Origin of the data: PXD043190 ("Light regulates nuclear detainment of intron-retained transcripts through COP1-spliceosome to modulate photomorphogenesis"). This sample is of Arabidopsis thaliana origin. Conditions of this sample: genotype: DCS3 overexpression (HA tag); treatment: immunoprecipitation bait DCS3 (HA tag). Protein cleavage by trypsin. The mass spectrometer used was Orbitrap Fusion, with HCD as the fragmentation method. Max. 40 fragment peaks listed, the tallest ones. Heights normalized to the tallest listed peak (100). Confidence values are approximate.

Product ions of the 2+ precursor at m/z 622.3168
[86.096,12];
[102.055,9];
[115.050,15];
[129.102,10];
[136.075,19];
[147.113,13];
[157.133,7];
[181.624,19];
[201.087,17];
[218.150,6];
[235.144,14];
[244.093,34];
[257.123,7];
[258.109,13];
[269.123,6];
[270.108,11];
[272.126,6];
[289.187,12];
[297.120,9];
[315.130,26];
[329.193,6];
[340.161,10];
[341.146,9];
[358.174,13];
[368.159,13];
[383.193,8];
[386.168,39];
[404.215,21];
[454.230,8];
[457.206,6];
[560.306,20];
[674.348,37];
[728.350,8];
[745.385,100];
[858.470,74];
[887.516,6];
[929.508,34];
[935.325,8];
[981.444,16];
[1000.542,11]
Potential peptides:
  GGEAAIANGVDAAK (prob. 0.99)
Mods: none
Formula: C51H86N16O20
Theoretical neutral mass: 1242.6204 Da
Precursor mass error: -1.1 ppm
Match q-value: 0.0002
Neutral mass: 1242.619 Da
Order not fixed by the main ion series: G9-V10
Labelled peaks: 86.096: imm(L/I), 102.055: imm(E), 115.050: b2, 129.102: y1-H2O, 147.113: y1, 201.087: int(EA), 218.150: y2, 244.093: b3, 258.109: int(GEA), 272.126: int(EAA), 289.187: y3, 297.120: b4-H2O, 315.130: b4, 358.174: a5, 368.159: b5-H2O, 386.168: b5, 404.215: y4, 560.306: y6, 674.348: y7, 745.385: y8, 858.470: y9, 929.508: y10, 1000.542: y11